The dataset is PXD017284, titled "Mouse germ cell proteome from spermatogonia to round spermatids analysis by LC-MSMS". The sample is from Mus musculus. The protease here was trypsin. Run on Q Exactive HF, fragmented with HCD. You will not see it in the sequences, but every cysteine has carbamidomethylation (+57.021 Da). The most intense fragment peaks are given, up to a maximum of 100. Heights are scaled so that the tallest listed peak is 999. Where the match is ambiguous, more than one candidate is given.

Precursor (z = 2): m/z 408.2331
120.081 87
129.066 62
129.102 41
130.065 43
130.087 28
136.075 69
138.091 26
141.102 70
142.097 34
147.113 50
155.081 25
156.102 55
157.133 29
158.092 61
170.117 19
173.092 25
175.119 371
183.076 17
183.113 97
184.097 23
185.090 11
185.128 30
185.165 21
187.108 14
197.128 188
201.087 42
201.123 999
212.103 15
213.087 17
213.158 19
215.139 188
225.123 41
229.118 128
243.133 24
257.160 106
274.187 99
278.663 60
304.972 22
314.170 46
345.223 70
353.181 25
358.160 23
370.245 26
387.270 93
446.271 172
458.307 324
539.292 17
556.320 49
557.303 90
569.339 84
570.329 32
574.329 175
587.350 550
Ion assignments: internal AL-CO at 157.133 | y1-NH3 at 158.092 | internal EA-CO at 173.092 | y1 at 175.119 | internal EA-H2O at 183.076 | internal AL at 185.128 | internal LV-CO at 185.165 | internal EA at 201.087 | a2 at 201.123 | internal LV at 213.158 | internal LE-CO at 215.139 | internal LE-H2O at 225.123 | b2 at 229.118 | internal LE at 243.133 | y2-NH3 at 257.160 | y2 at 274.187 | internal LEA at 314.170 | b3 at 358.160 | y3-NH3 at 370.245 | y3 at 387.270 | y4 at 458.307 | y5-H2O at 569.339 | y5-NH3 at 570.329 | y5 at 587.350
Proposed sequence: DLEALVR
How sure: 95%
Other candidates: -
Modifications: none
Bond coverage: 5 of 6
From protein: Cilia- and flagella-associated protein 57 (Cfap57, Q9D180)
Protein positions: 1044-1050
Protein's organism: Mus musculus